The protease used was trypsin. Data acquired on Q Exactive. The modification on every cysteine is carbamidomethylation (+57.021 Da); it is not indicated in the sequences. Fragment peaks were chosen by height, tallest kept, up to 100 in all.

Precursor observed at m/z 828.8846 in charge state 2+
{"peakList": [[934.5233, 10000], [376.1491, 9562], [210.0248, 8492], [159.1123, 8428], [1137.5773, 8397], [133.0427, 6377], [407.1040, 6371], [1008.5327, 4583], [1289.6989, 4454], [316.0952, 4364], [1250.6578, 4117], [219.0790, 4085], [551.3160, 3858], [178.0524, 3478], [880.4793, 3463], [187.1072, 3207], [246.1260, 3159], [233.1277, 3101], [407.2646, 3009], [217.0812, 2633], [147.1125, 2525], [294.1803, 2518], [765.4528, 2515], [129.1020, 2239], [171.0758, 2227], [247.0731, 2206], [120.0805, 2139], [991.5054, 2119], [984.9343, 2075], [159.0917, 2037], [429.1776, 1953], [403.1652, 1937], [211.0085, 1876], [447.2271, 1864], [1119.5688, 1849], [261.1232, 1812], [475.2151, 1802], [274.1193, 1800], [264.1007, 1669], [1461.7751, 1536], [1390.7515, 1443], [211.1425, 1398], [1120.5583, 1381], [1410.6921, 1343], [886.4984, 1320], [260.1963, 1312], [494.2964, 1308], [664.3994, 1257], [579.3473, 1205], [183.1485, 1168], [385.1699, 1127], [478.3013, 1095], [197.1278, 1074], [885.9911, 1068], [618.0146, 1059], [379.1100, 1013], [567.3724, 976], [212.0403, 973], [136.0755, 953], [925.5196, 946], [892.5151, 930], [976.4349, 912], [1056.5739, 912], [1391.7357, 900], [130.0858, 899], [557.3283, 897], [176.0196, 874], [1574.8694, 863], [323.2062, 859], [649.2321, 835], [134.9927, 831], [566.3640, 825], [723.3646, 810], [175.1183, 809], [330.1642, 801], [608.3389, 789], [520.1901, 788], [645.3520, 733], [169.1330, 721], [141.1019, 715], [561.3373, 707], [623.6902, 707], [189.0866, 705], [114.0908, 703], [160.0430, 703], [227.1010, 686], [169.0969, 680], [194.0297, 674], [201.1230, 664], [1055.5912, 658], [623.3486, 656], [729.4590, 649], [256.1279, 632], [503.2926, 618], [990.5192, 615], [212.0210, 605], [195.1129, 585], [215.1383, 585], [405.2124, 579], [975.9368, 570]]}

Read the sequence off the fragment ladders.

Taking the precursor at m/z 828.8846 with its charge of 2+, we get a neutral mass of 1655.755 Da.

Reading the y ions from the C-terminus, with water plus a proton (19.018) as the start:
y1 147.1125: +128.0947 = K
y2 260.1963: +113.0838 = L/I
y3 407.2646: +147.0683 = F
y4 494.2964: +87.0318 = S
y5 551.3160: +57.0196 = G
y6 664.3994: +113.0834 = L/I
y7 765.4528: +101.0534 = T
y8 880.4793: +115.0265 = D
y9 1008.5327: +128.0534 = Q
y10 1137.5773: +129.0446 = E
y11 1250.6578: +113.0805 = L/I
y12 1410.6921: +160.0343 = C(+57.02)
Mass difference, last y ion to MH+: 246.07 = possibly D + M (order not shown)

Reading the b ions from the N-terminus, with a proton (1.007) as the start:
b2 247.0731: +246.0658 = possibly D + M (order not shown)
b3 407.1040: +160.0309 = C(+57.02)
b4 520.1901: +113.0861 = L/I
b5 649.2321: +129.0420 = E

So far the sequence reads [gap 246.0658]CLEQDTLGSFLK, with masses in place of the unread parts. L = Leu or Ile.

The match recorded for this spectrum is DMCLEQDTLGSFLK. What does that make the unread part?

- DM: calculated 246.067, observed 246.0658
The whole peptide comes to 1655.753 Da, against 1655.755 measured.

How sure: high, 99%
Fragment ions: 120.0805: Imm-F | 129.1020: y1-H2O | 130.0858: y1-NH3 | 133.0427: Imm-C(cam) | 147.1125: y1 | 219.0790: a2 | 247.0731: b2 | 260.1963: y2 | 330.1642: int. DTL | 379.1100: a3 | 403.1652: int. CLE | 405.2124: int. LGSF | 407.1040: b3 | 407.2646: y3 | 494.2964: y4 | 520.1901: b4 | 551.3160: y5 | 649.2321: b5 | 664.3994: y6 | 765.4528: y7 | 880.4793: y8 | 990.5192: y9-H2O | 991.5054: y9-NH3 | 1008.5327: y9 | 1119.5688: y10-H2O | 1120.5583: y10-NH3 | 1137.5773: y10 | 1250.6578: y11 | 1410.6921: y12
Likely co-fragmented peptide: AAPYDVPPVIATPHYYLITVQR, charge 3, m/z 828.78; its peaks: 175.1183: y1 | 503.2926: y4 | 729.4590: y6 | 1055.5912: y8 | 1289.6989: y10 | 1390.7515: y11 | 1461.7751: y12 | 1574.8694: y13